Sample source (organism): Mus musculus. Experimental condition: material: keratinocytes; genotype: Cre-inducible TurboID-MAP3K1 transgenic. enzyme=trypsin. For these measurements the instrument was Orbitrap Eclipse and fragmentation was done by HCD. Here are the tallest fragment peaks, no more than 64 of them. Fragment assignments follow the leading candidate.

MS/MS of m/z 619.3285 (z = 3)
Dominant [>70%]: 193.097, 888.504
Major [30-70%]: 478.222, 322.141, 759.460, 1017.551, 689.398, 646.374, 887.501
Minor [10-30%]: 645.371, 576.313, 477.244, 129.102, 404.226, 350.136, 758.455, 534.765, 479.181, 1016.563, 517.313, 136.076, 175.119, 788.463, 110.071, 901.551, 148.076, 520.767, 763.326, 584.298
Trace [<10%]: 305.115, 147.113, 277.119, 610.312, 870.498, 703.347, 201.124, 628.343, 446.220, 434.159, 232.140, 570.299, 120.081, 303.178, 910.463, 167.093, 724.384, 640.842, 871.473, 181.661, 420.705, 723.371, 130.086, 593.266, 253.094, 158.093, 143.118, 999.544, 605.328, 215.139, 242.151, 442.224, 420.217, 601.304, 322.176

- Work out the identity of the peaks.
  m/z 175.119: y_1 +R
m/z 420.217: y_4 +GST
m/z 477.244: y_5 +G
m/z 576.313: y_6 +V
m/z 689.398: y_7 +L
m/z 788.463: y_8 +V
m/z 901.551: y_9 +L
m/z 1016.563: y_10 +D
m/z 703.347: b_6
m/z 420.705: b_7++ +H
m/z 478.222: b_8++ +D
m/z 534.765: b_9++ +L
m/z 584.298: b_10++ +V
m/z 640.842: b_11++ +L
m/z 158.093: y_1-NH3
m/z 999.544: y_10-NH3
m/z 110.071: Imm-H

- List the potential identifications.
  M[Oxidation]DKAQIHDLVLVGGSTR (0.99)

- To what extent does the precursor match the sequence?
  The theoretical value, m/z 619.3280, yields a relative error of +0.8 ppm.

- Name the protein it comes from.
  Heat shock 70 kDa protein 1A (Hspa1a, Q61696), residues 326 to 342 (not unique: other genes encoding it, 3).

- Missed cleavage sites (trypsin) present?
  1 (after K3).

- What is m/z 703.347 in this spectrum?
  The peak at m/z 703.347 is assigned to b_6, which represents the first 6 residues (MDKAQI), charge 1+.